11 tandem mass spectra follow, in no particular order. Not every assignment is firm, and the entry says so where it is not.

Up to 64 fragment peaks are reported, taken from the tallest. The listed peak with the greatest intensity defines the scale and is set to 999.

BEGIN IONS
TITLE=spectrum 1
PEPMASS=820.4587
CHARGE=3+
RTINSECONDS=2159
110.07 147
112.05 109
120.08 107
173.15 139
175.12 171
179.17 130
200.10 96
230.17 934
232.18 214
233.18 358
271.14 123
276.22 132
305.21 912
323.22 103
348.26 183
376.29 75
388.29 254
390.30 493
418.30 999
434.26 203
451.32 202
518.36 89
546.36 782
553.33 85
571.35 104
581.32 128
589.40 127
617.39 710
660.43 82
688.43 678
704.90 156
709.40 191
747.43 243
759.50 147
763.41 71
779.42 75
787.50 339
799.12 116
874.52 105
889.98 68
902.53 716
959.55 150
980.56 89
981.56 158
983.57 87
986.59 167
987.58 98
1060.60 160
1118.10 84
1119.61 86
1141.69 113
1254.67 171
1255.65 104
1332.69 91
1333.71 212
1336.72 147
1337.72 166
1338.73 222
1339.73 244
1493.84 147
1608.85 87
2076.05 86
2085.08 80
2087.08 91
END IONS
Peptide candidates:
* [+304.2071]-LQAAVDGPM[+15.9949]DK[+304.2071]K[+304.2071]EE	99%
Modifications: a TMTpro tag on the N-terminus, oxidation on M9, a TMTpro tag on K11 and a TMTpro tag on K12
Elemental formula: C88[13C]21H182N20[15N]6O34S
Residues whose order the peaks leave open: P8-D10, K12-E14
Peak identities:
418.30  b1
305.21  intact tag
546.36  b2
902.53  b6
617.39  b3
688.43  b4
390.30  a1
787.50  b5
747.43  y8-CH4SO 2+
709.40  y3
1254.67  b10-CH4SO
959.55  b7
759.50  a5
1493.84  y8-CH4SO
589.40  a3
271.14  int(QAA)
571.35  y4 2+
518.36  a2
660.43  a4
779.42  y8 2+

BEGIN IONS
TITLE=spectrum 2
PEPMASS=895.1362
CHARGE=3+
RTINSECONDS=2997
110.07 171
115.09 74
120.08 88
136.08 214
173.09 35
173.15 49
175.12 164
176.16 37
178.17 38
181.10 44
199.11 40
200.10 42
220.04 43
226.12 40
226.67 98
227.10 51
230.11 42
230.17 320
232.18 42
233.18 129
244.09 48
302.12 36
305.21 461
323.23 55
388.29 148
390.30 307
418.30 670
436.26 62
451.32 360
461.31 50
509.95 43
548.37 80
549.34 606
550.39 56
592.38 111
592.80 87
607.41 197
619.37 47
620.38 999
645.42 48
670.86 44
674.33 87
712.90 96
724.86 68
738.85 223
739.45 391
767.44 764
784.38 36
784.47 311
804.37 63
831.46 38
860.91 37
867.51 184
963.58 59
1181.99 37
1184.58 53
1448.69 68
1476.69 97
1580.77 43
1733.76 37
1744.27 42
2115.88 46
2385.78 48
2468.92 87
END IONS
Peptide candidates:
* [+304.2071]-RTGYESGEYEMLGEGLGVK[+304.2071]	90%
Modifications: a TMTpro tag on the N-terminus and a TMTpro tag on K19
Elemental formula: C105[13C]14H189N25[15N]4O38S
Residues whose order the peaks leave open: R1-E8, G13-L16
Peak identities:
305.21  intact tag
451.32  y1
738.85  b10 2+
136.08  Y immonium
607.41  y3
1476.69  b10
674.33  b9 2+
592.80  b8 2+
1448.69  a10
804.37  b11 2+
963.58  y7
550.39  y2
1184.58  b8
860.91  b12 2+

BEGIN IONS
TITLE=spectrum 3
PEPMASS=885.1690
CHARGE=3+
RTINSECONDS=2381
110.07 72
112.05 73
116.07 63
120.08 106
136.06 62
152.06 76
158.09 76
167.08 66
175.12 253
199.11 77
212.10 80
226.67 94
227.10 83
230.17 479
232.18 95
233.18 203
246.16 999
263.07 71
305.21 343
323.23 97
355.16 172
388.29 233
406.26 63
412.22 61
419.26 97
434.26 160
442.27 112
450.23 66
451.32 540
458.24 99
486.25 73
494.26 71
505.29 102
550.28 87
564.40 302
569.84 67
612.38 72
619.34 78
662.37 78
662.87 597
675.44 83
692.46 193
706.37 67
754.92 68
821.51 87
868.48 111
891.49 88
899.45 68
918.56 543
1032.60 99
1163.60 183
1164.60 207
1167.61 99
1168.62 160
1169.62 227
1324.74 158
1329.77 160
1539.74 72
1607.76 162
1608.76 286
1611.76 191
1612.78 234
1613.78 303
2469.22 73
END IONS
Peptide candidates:
* [+304.2071]-EANSK[+304.2071]ADPSLNPEQLK[+304.2071]	99%
Modifications: a TMTpro tag on the N-terminus, a TMTpro tag on K5 and a TMTpro tag on K16
Elemental formula: C97[13C]21H196N24[15N]6O37
Residues whose order the peaks leave open: A6-D7, P8-S9
Peak identities:
662.87  b7 2+
918.56  y5
451.32  y1
305.21  intact tag
564.40  y2
692.46  y3
355.16  int(PEQ)
1329.77  y9
434.26  b1
1324.74  b7
868.48  b11 2+
505.29  b2
1032.60  y6
821.51  y4
675.44  y3-NH3
619.34  b3
754.92  b9 2+
706.37  b4
569.84  b5 2+
406.26  a1
412.22  int(PSLN)

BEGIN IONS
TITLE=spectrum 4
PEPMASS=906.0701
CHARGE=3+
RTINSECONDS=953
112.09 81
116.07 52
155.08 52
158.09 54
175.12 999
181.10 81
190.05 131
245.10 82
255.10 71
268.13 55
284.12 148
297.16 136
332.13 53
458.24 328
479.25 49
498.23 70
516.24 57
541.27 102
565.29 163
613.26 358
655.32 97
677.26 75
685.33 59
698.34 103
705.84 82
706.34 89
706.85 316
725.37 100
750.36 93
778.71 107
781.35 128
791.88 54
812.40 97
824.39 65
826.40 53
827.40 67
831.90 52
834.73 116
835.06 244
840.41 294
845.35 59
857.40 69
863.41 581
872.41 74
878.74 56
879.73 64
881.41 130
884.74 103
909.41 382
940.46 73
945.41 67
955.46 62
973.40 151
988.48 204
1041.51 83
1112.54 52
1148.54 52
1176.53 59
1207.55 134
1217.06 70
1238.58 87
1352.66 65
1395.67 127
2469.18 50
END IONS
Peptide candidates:
* [+42.0106]-M[+15.9949]ESRDPAQPM[+15.9949]SPGEATQSGARPADR	90%
Modifications: acetylation on the N-terminus, oxidation on M1 and oxidation on M10
Elemental formula: C107H174N36O43S2
Residues whose order the peaks leave open: E2-D5, P6-A7, P9-M10, P12-E14, A15-T16, Q17-R21, A23-D24
Peak identities:
175.12  y1
863.41  y17-H2O 2+
909.41  b8-CH4SO
613.26  b5-CH4SO
458.24  y4
706.85  y14 2+
840.41  y17-CH4SO 2+
565.29  y11 2+
973.40  b8
284.12  int(DPA)
297.16  int(PAQ)
190.05  b1
781.35  b7-CH4SO
1395.67  y14-NH3
884.74  parent-CH4SO 3+
698.34  y14-NH3 2+
725.37  y7-NH3
812.40  y8-NH3
750.36  y15 2+
1041.51  y10-NH3
245.10  int(PM[+15.9949])
181.10  y3 2+
112.09  R-NH3 immonium
677.26  b5
872.41  y17 2+
940.46  y9-NH3
255.10  b2-CH4SO
498.23  b4-CH4SO
945.41  a8
845.35  b7
158.09  y1-NH3
332.13  int(PM[+15.9949]S)
1112.54  y11-NH3
155.08  int(PG)
479.25  y9 2+

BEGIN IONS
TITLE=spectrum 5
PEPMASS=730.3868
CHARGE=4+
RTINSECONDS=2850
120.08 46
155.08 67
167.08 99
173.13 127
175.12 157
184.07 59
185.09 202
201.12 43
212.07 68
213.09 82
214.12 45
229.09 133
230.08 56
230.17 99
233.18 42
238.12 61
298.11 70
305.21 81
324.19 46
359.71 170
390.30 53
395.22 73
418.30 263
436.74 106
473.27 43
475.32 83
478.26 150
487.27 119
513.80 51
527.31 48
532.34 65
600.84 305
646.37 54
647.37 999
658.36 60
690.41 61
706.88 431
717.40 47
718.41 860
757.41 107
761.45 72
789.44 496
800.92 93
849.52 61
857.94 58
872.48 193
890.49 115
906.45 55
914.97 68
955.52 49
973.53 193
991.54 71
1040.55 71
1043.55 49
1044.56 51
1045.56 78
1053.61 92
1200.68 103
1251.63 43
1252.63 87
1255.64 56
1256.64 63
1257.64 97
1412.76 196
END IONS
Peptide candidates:
* [+304.2071]-IGGDAATTVNNSTPDFGFGGQK[+304.2071]R	99%
Modifications: a TMTpro tag on the N-terminus and a TMTpro tag on K22
Elemental formula: C114[13C]14H202N32[15N]4O41
Residues whose order the peaks leave open: G17-F18, G19-K22
Peak identities:
647.37  b4
718.41  b5
789.44  b6
706.88  y10 2+
600.84  y8 2+
418.30  b1
185.09  int(PD-CO)
1412.76  y10
973.53  b8-H2O
872.48  b7-H2O
175.12  y1
229.09  int(NN)
173.13  int(TV-CO)
890.49  b7
757.41  y11 2+
1200.68  y8
800.92  y12 2+
1053.61  y7
475.32  b2
213.09  int(PD)
305.21  intact tag
761.45  a6
991.54  b8
914.97  y14 2+
532.34  b3
849.52  y5
690.41  a5
658.36  y9 2+
857.94  y13 2+
230.08  int(GGD)
906.45  y14-NH3 2+
390.30  a1
527.31  y7 2+
120.08  F immonium
214.12  int(VN)
201.12  int(TV)

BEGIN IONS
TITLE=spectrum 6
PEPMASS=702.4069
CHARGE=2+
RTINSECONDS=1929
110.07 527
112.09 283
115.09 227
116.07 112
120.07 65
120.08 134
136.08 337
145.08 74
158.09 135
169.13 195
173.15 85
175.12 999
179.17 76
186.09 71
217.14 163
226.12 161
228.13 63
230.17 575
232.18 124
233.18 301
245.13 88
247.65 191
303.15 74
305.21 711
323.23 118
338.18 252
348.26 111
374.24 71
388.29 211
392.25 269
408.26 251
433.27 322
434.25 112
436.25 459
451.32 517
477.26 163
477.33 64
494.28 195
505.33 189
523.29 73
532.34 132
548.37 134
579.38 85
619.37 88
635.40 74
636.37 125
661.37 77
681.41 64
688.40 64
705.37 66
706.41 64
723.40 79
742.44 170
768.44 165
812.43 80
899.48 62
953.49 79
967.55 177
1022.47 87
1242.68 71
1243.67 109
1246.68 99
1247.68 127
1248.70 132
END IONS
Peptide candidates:
* [+304.2071]-SLMSTEK[+304.2071]	90%
Modifications: a TMTpro tag on the N-terminus and a TMTpro tag on K7
Elemental formula: C48[13C]14H108N10[15N]4O19S
Residues whose order the peaks leave open: T5-E6
Peak identities:
305.21  intact tag
451.32  y1
392.25  b1
505.33  b2
768.44  y4
636.37  b3
953.49  b6
723.40  b4
681.41  y3
477.33  a2
899.48  y5

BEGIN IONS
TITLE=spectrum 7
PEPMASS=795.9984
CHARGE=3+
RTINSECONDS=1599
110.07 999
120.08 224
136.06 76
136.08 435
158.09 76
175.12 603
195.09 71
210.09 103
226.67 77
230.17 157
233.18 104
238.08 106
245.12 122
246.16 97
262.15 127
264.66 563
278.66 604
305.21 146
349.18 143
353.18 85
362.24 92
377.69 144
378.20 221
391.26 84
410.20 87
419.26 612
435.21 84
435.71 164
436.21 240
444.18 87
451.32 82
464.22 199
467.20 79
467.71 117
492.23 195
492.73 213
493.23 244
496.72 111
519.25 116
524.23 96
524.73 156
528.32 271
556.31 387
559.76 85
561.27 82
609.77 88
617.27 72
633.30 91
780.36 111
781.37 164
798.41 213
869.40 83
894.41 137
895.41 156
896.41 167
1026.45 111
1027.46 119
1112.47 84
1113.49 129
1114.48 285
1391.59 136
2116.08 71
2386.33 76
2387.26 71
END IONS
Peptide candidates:
* [+304.2071]-GGHM[+15.9949]DDGGYSM[+15.9949]NFNMSSSR	75%
* [+304.2071]-GGHM[+15.9949]DDGGYSMNFNM[+15.9949]SSSR	20%
Peak identities (first sequence):
110.07  H immonium
419.26  b2
278.66  b3 2+
175.12  y1
136.08  Y immonium
556.31  b3
528.32  a3
436.21  y4
120.08  F immonium
305.21  intact tag
349.18  y3
262.15  y2
245.12  y2-NH3
524.23  b8 2+
362.24  b1
391.26  a2
869.40  b6-CH4SO
467.20  b6 2+
158.09  y1-NH3
195.09  int(GH)

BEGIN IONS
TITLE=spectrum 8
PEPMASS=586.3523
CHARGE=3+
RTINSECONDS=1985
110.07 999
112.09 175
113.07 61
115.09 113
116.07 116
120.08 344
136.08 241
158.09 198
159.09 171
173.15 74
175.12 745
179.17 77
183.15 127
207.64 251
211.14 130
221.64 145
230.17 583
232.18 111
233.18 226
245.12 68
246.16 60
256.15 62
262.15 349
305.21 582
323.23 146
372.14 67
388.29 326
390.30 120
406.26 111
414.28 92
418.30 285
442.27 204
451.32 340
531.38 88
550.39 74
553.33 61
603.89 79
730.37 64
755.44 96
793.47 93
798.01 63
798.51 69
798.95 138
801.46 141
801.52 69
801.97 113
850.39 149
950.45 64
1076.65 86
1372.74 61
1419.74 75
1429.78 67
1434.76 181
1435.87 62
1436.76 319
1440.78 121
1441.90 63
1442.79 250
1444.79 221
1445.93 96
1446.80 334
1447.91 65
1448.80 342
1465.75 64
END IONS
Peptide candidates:
* [+304.2071]-TFQGK[+304.2071]PIMAR	90%
Modifications: a TMTpro tag on the N-terminus and a TMTpro tag on K5
Elemental formula: C67[13C]14H135N17[15N]4O19S
Residues whose order the peaks leave open: G4-M8
Peak identities:
175.12  y1
305.21  intact tag
120.08  F immonium
158.09  y1-NH3
112.09  R-NH3 immonium
406.26  b1
1076.65  y7
553.33  b2
246.16  y2

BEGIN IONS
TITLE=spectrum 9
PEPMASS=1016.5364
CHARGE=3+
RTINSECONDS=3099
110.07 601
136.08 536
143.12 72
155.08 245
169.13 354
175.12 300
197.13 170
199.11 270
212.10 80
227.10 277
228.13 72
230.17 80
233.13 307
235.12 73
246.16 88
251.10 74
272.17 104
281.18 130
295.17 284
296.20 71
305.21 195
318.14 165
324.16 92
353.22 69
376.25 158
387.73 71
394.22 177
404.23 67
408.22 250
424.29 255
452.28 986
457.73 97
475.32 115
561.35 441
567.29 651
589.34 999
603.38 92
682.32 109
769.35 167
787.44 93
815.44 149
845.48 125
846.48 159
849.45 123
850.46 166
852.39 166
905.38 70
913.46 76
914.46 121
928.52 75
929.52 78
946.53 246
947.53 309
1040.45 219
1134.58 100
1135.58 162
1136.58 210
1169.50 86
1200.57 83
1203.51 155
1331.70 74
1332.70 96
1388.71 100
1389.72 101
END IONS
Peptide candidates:
* [+304.2071]-AVQGGGATPVVGAVQGPVPGMPPM[+15.9949]TQAPR	85%
Modifications: a TMTpro tag on the N-terminus and oxidation on M24
Elemental formula: C126[13C]7H220N36[15N]2O39S2
Residues whose order the peaks leave open: G4-A7, P9-M21, P22-A27
Peak identities:
175.12  y1
946.53  b8
305.21  intact tag
376.25  b1
845.48  b7
849.45  y8-CH4SO
475.32  b2
272.17  y2
1134.58  y11-CH4SO
603.38  b3
929.52  b8-H2O 13C
913.46  y8
928.52  b8-H2O

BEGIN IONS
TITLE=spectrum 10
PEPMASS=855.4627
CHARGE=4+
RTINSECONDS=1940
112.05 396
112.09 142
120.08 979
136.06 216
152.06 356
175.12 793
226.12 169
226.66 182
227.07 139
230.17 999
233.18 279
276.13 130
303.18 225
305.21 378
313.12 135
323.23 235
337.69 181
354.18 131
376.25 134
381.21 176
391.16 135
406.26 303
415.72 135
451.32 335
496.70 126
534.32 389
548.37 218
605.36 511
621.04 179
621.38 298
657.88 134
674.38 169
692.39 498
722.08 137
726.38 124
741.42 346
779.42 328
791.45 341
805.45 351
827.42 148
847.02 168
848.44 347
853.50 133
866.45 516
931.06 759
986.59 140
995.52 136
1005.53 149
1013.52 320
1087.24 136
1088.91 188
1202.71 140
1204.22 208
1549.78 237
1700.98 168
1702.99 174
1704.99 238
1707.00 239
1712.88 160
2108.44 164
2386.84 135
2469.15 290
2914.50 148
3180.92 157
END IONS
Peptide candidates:
* [+304.2071]-TQASSSFQDSSQPAGK[+304.2071]AEGIREPK[+304.2071]	90%
Modifications: a TMTpro tag on the N-terminus, a TMTpro tag on K16 and a TMTpro tag on K24
Elemental formula: C128[13C]21H243N35[15N]6O49
Residues whose order the peaks leave open: Q8-Q12, P13-A14, G15-E22
Peak identities:
120.08  F immonium
931.06  y12 2+
866.45  b6
605.36  b3
692.39  b4
534.32  b2
305.21  intact tag
848.44  b6-H2O
451.32  y1
779.42  b5
1013.52  b7
406.26  b1
621.38  y12 3+ 13C
548.37  y2
621.04  y12 3+
226.12  int(PAG)
674.38  b4-H2O
847.02  y10 2+
112.09  R-NH3 immonium
986.59  y6-NH3
995.52  b7-H2O
391.16  int(FQD)
354.18  int(QPAG)

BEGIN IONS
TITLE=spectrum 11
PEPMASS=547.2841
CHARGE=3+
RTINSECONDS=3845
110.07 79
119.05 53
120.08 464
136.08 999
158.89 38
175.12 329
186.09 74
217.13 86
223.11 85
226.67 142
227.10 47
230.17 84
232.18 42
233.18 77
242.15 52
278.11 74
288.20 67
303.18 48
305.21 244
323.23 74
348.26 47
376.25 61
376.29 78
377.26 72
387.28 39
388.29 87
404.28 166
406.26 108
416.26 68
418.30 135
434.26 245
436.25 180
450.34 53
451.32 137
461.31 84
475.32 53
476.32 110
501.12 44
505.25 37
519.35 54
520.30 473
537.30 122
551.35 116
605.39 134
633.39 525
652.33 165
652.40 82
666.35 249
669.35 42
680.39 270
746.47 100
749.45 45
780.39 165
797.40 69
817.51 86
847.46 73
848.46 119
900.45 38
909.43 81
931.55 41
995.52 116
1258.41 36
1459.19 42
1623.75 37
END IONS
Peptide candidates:
* [+304.2071]-VFEYMSYLQR	99%
Modifications: a TMTpro tag on the N-terminus
Elemental formula: C70[13C]7H115N15[15N]2O20S
Residues whose order the peaks leave open: S6-Y7
Peak identities:
136.08  Y immonium
120.08  F immonium
175.12  y1
680.39  b3
666.35  y5
305.21  intact tag
404.28  b1
551.35  b2
652.40  a3
376.29  a1
797.40  y6
416.26  y3
303.18  y2

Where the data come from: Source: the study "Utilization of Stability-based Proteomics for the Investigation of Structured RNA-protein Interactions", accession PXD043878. This one is from Homo sapiens. Sample conditions: strain: LNCaP; material: nuclear lysate. Peptides were produced with trypsin as the protease. Which instrument and fragmentation? Orbitrap Exploris 480 and HCD.